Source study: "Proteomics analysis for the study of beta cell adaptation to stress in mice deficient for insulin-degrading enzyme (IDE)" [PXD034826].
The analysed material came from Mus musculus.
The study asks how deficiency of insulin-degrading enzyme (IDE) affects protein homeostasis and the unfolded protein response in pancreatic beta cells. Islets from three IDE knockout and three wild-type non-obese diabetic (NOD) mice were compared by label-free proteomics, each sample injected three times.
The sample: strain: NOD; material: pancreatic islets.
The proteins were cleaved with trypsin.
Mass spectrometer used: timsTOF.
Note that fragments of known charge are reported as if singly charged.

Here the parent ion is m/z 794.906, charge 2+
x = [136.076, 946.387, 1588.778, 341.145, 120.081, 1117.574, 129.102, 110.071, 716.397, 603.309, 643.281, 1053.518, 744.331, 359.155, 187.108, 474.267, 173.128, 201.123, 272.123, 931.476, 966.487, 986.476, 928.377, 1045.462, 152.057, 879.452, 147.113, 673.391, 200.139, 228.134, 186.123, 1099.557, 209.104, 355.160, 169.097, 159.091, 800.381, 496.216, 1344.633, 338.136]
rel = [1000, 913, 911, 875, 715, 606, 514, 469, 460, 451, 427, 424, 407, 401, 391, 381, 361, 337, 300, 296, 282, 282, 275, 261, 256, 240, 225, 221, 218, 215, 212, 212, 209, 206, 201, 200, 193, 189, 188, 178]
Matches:
1. GDVSISVEEGKENLL (90%)
Molecular formula: C67H113N17O27; Monoisotopic mass: 1587.7992 Da; Bond coverage: 6 of 14; Species: Mus musculus; Observed mass: 1587.797 Da; Order taken from the database: G1-V3, S6-V7, G10-N13
Peak assignments: 673.391 y6, 931.476 y8, 1117.574 y10, 272.123 b3, 359.155 b4, 1344.633 b13, 1099.557 y10-18, 341.145 b4-18